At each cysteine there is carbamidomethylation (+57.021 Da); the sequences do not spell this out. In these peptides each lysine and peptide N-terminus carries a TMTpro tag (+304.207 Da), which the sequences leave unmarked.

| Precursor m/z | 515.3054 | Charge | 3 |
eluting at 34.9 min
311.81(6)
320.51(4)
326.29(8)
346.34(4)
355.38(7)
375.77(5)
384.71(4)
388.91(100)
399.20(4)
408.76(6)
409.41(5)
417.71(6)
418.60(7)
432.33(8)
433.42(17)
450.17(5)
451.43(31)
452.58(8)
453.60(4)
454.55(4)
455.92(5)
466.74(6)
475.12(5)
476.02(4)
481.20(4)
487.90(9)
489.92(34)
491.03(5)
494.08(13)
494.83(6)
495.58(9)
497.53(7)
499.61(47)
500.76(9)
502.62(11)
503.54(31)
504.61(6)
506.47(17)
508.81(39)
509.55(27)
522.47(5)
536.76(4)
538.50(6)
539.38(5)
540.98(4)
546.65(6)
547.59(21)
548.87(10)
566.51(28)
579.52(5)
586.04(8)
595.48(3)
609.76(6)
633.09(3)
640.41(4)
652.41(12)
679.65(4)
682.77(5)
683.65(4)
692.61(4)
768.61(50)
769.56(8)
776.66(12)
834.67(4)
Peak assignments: {"y1 +K": 451.43, "y2 +D": 566.51, "y3 +L": 679.65, "y4 +P": 776.66, "y4^2+": 388.91, "y6^2+ +TQ": 503.54, "b3 +YAT": 640.41, "b4 +Q": 768.61, "b6^2+ +PL": 489.92, "b7^2+ +D": 547.59, "b5^2+ or y1-H2O": 433.42, "p-H2O^3+": 509.55, "y1 M+1": 452.58, "b4 M+1": 769.56}
Possible identities: {"YATQPLDK": "99%"}
Elemental formula: C58[13C]14H116N12[15N]4O20
Monoisotopic mass: 1542.8903 Da
Intensity explained: 50%
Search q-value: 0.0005
Protein: Transcription factor 20 (TCF20, Q9UGU0)
Residues: 1616-1623
Species: Homo sapiens
Residues whose order the peaks leave open: Y1-A2

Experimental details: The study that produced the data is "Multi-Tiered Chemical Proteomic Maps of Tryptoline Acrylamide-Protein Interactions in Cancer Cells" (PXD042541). Species: Homo sapiens. The sample: strain: Ramos; material: cells. Proteolysis was carried out with trypsin. The experiment used CID for fragmentation. Low-resolution MS/MS; allow 0.5 m/z on fragment masses.